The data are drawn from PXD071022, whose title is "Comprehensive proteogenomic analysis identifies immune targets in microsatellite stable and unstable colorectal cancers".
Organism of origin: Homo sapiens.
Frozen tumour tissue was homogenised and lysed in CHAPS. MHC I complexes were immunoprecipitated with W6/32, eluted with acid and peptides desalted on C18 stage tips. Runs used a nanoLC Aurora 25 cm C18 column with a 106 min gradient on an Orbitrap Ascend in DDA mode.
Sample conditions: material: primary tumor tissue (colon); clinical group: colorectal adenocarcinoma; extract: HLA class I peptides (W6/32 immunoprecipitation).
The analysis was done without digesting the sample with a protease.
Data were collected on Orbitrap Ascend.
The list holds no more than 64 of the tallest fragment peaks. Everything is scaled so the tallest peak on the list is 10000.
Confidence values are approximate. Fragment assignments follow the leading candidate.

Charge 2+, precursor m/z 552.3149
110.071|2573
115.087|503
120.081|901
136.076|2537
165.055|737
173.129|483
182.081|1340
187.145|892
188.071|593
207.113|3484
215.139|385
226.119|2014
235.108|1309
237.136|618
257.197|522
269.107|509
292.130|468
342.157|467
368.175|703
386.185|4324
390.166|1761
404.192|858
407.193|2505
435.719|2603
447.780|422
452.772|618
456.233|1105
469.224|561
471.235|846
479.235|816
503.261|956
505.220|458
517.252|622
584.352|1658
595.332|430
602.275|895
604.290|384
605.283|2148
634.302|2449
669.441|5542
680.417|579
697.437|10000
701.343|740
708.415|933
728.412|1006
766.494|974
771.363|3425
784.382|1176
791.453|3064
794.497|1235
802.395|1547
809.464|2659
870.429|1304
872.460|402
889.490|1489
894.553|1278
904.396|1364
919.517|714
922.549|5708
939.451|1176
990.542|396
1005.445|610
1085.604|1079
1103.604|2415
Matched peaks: imm. Y (136.076), y1 (182.081), a2 (187.145), b2 (215.139), y2-H2O (292.130), y3-NH3 (390.166), y3 (407.193), b8-H2O^2 (452.772), b5 (584.352), a6 (669.441), b6-NH3 (680.417), b6 (697.437), a7 (766.494), b7 (794.497), y7-NH3 (872.460), y7 (889.490), a8 (894.553), b8 (922.549), y8 (990.542)
Top candidate: LTVRNLPQY 0.99
Chemical formula: C50H82N14O14
Theoretical neutral mass: 1102.6135 Da
Precursor mass error: +1.6 ppm
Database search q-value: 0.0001
Taxon: Homo sapiens
Precursor neutral mass: 1102.615 Da
Probable second peptide in the scan: AYVHMVTHF, charge 2, m/z 552.77; its peaks: b2 (235.108), y3 (404.192), b4 (471.235), y4 (503.261), b5 (602.275), y5 (634.302), b6 (701.343), y6 (771.363), b7 (802.395), y7 (870.429), b8 (939.451)